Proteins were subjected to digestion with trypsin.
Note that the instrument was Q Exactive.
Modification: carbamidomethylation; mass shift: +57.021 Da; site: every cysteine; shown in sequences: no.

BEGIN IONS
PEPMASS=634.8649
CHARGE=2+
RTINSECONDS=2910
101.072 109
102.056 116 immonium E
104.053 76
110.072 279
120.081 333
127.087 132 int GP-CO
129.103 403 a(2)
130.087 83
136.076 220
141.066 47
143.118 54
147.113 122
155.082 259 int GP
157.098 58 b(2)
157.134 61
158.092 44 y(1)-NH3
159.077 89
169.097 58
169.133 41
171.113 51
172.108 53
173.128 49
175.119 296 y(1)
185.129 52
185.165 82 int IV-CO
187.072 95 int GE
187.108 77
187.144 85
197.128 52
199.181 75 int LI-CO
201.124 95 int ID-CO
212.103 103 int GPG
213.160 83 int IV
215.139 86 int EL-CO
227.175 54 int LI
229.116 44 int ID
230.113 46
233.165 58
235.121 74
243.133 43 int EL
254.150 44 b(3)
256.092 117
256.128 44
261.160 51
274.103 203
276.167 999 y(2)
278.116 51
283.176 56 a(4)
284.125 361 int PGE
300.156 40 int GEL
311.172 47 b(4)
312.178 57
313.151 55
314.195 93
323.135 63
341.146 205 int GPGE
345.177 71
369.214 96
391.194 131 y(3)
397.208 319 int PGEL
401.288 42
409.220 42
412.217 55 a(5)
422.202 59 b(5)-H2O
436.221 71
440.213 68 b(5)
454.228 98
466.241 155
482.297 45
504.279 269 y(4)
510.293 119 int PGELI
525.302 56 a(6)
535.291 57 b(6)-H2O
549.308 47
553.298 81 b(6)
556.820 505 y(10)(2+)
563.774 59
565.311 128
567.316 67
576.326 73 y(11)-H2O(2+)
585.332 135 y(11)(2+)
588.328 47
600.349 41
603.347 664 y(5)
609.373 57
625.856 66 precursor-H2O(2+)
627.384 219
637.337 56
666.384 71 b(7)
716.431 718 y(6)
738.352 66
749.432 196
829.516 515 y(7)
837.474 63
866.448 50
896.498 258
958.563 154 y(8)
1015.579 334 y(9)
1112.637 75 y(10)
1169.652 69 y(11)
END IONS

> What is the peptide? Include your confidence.
#1 VGPGELIVIDTR, probability 0.99
Probably co-isolated: ASDVFLAVGAYR (2+, m/z 634.84): b(2) 159.077, b(3) 274.103, y(3) 409.220, y(4) 466.241, y(5) 565.311, y(7) 749.432, y(8) 896.498